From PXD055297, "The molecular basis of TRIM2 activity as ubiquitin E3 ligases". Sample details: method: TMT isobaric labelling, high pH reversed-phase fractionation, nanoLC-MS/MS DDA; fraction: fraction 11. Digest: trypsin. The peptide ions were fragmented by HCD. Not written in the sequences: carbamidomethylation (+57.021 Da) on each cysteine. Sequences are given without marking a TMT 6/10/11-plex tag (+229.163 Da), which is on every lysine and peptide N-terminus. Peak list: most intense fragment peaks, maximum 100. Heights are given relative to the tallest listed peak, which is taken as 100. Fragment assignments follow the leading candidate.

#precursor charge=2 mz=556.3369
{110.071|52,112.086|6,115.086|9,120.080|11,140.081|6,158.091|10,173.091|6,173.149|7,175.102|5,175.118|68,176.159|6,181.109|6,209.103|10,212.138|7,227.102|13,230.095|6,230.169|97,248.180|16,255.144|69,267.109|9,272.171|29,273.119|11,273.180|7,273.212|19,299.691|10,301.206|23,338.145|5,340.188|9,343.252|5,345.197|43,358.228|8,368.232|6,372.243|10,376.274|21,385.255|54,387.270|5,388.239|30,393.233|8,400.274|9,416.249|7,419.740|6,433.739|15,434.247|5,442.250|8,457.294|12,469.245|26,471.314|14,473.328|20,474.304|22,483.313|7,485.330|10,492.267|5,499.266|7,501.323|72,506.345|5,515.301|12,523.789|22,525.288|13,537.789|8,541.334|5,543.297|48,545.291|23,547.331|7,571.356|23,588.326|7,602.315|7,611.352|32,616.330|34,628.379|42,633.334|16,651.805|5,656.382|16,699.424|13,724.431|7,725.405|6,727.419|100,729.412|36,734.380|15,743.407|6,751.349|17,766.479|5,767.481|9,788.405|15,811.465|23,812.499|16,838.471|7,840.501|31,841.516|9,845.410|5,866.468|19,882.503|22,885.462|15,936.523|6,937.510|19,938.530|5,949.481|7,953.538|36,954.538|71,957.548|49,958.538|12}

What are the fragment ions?
175.118 is y1+ +R, 272.171 is y2+ +P, 385.255 is y3+ +L, 611.352 is y5+ +PE, 724.431 is y6+ +L, 811.465 is y7+ +S, 301.206 is b1+ +A, 388.239 is b2+ +S, 501.323 is b3+ +L, 727.419 is b5+ +PE, 840.501 is b6+ +L, 158.091 is y1-NH3+, 255.144 is y2-NH3+, 368.232 is y3-NH3+, 483.313 is b3-H2O+, 273.212 is a1+, 473.328 is a3+, 699.424 is a5+, 547.331 is parent-H2O++, 340.188 is int LPE, 112.086 is R-NH3 immonium, 230.169 is cleaved tag

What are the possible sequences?
1. ASLPELPR - 95%

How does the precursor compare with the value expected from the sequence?
Calc. m/z 556.3373, error -0.7 ppm.

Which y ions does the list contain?
y1, y2, y3, y5, y6 and y7.

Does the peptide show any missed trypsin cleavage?
Missed cleavages: none.